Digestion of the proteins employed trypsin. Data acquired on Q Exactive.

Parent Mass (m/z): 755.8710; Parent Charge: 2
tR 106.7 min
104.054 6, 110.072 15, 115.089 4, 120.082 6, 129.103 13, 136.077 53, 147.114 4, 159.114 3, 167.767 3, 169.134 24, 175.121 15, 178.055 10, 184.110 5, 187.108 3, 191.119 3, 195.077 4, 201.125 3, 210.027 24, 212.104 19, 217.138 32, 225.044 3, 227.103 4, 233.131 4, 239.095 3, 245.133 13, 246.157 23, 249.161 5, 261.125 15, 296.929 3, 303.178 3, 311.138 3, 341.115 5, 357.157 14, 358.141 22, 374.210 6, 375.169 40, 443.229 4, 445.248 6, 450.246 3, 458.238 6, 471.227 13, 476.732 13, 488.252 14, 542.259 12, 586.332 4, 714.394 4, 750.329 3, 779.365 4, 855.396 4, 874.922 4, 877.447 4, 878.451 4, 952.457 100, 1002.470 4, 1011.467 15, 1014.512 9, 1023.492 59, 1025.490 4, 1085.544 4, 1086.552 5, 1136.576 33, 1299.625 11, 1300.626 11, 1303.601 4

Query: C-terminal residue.
Arginine, symbol R.

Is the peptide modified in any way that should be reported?
Negative.

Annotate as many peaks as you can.
ion	m/z
y1	175.121
y2	303.178
y3	450.246
y6	855.396
y7	952.457
y7(2+)	476.732
y8	1023.492
y9	1136.576
b2	212.104
b3	375.169
b4	488.252
b2-NH3	195.077
b3-H2O	357.157
b3-NH3	358.141
b4-NH3	471.227
b5-NH3	542.259
a2	184.110
int PY-CO	233.131
int PY	261.125
int PYL	374.210
int PYLA	445.248
F immonium	120.082
Y immonium	136.077

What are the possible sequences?
NPYLAPFEEFQR - almost certain

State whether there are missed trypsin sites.
No missed sites.

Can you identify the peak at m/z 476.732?
The ion y7(2+) accounts for m/z 476.732: the last 7 residues (PFEEFQR), charge 2+.

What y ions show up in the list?
y1, y2, y3, y6, y7, y8 and y9.